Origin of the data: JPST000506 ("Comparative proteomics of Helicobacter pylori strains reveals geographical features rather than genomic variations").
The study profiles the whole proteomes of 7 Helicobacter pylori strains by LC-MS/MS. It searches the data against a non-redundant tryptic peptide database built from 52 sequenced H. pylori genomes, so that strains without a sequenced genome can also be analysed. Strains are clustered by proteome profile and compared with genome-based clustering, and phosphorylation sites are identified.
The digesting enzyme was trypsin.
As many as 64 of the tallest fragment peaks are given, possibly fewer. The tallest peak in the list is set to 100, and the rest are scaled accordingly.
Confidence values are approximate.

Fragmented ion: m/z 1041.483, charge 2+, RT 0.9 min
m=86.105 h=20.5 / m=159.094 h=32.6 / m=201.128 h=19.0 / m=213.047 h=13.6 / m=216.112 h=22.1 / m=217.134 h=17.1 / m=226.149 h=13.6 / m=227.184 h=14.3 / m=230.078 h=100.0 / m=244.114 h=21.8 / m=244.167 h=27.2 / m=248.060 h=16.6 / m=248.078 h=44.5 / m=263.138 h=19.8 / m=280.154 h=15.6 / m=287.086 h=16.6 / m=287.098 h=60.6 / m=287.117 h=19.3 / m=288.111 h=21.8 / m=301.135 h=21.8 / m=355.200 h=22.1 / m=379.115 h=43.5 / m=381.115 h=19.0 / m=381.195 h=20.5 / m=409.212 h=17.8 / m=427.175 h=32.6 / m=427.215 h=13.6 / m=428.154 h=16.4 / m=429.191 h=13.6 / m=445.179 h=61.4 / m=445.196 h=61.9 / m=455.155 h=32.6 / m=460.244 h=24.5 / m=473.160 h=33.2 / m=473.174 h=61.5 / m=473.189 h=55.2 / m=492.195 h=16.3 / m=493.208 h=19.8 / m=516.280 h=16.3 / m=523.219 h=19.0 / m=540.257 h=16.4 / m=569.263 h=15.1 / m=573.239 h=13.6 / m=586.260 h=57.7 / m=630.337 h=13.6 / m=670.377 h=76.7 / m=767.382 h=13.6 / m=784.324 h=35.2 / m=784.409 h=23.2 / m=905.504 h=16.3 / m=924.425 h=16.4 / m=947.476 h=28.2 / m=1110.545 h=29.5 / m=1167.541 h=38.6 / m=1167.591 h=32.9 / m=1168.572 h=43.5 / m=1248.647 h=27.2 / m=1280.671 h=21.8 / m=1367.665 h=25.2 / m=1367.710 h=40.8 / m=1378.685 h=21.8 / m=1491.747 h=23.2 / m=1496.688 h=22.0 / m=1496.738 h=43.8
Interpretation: (+57.02)-DGGWIESIGYYNPLSEPK
How sure: moderate
Observed mass: 2080.951 Da
Matched peaks: 244.167 y2 +PK, 460.244 y4 +SE, 670.377 y6 +PL, 784.409 y7 +N, 947.476 y8 +Y, 1110.545 y9 +Y, 1167.591 y10 +G, 1280.671 y11 +I, 1367.665 y12 +S, 1496.738 y13 +E, 230.078 b2 +(+57.02)-DG, 287.098 b3 +G, 473.174 b4 +W, 586.260 b5 +I, 355.200 y3-H2O, 767.382 y7-NH3, 784.324 b7-H2O, 445.179 a4, 427.215 int PLSE, 159.094 immonium W